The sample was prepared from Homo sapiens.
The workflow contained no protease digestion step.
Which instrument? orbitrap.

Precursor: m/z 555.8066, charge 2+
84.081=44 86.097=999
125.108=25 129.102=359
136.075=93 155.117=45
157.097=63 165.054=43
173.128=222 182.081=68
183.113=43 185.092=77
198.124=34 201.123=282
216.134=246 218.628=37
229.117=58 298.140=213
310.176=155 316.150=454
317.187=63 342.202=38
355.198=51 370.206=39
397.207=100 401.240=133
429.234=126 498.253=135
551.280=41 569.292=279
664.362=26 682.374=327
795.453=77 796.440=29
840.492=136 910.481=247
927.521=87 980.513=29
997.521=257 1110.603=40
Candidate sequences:
- LSDILATSKY | confident, 99%
PTMs: none | Chemical formula: C50H83N11O17 | Theoretical neutral mass: 1109.5968 Da | Precursor mass error: +1.6 ppm | Intensity explained: 81% | Bonds covered: 9 of 9 | Source protein: Importin-9 (IPO9, Q96P70) | Position in protein: 970-979 | Species: Homo sapiens | Order not shown by the fragments: none
Peak assignments: 84.081 Imm-K-NH3; 86.097 Imm-L/I; 136.075 Imm-Y; 173.128 a2; 182.081 y1; 183.113 b2-H2O; 198.124 int(SK-H2O); 201.123 b2; 216.134 int(SK); 229.117 int(DI); 298.140 b3-H2O; 310.176 y2; 316.150 b3; 342.202 int(DIL); 397.207 y3; 401.240 a4; 429.234 b4; 498.253 y4; 551.280 y5-H2O; 569.292 y5; 664.362 y6-H2O; 682.374 y6; 795.453 y7; 910.481 y8; 997.521 y9; 1110.603 precursor